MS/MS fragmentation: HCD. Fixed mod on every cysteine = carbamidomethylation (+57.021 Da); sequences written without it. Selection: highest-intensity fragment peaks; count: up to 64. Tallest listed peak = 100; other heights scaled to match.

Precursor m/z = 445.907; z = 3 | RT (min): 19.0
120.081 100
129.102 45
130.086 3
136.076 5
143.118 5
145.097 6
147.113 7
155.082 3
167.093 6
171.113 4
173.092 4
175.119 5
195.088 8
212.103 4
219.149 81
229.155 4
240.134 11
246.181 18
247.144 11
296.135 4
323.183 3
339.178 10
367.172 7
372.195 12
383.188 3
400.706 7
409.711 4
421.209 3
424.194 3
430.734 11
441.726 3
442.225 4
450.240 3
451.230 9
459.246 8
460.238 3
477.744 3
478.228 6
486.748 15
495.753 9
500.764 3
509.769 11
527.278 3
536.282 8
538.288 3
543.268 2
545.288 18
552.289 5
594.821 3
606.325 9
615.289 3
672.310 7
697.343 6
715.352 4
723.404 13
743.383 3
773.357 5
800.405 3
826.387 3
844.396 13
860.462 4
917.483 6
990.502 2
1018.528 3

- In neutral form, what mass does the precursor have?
  Computed: 1334.699 Da. Method: (m/z − 1.00728) × 3.

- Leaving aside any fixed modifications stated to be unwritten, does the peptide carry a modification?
  No modification to report.

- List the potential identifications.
  FVATGHGKYEKV
Posterior probability: 0.99

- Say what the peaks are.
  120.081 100 F immonium
129.102 45 unassigned
130.086 3 unassigned
136.076 5 Y immonium
143.118 5 int(VA-CO)
145.097 6 int(AT-CO)
147.113 7 unassigned
155.082 3 int(AT-H2O)
167.093 6 int(GH-CO)
171.113 4 int(VA)
173.092 4 int(AT)
175.119 5 unassigned
195.088 8 int(GH)
212.103 4 unassigned
219.149 81 a(2)
229.155 4 y(2)-NH3
240.134 11 unassigned
246.181 18 y(2)
247.144 11 b(2)
296.135 4 int(TGH)
323.183 3 int(HGK)
339.178 10 unassigned
367.172 7 int(ATGH)
372.195 12 unassigned
383.188 3 unassigned
400.706 7 unassigned
409.711 4 unassigned
421.209 3 int(KYE)
424.194 3 unassigned
430.734 11 y(7)++
441.726 3 unassigned
442.225 4 unassigned
450.240 3 y(8)-H2O++
451.230 9 unassigned
459.246 8 y(8)++
460.238 3 unassigned
477.744 3 unassigned
478.228 6 int(GKYE)
486.748 15 unassigned
495.753 9 unassigned
500.764 3 y(9)-H2O++
509.769 11 y(9)++
527.278 3 unassigned
536.282 8 y(10)-H2O++
538.288 3 y(4)
543.268 2 unassigned
545.288 18 y(10)++
552.289 5 unassigned
594.821 3 y(11)++
606.325 9 unassigned
615.289 3 unassigned
672.310 7 unassigned
697.343 6 unassigned
715.352 4 unassigned
723.404 13 y(6)
743.383 3 unassigned
773.357 5 unassigned
800.405 3 unassigned
826.387 3 unassigned
844.396 13 unassigned
860.462 4 y(7)
917.483 6 y(8)
990.502 2 unassigned
1018.528 3 y(9)

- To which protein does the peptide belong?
  Lymphocyte-specific protein 1 (LSP1, P33241), residues 320 to 331.

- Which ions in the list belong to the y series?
  y2, y4, y6, y7, y8, y9, y10 and y11.

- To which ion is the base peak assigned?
  Ion F immonium is the peak at m/z 120.081: the immonium ion of phenylalanine.

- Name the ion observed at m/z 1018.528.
  At m/z 1018.528 the ion is y(9), which denotes the last 9 residues (TGHGKYEKV), charge 1+.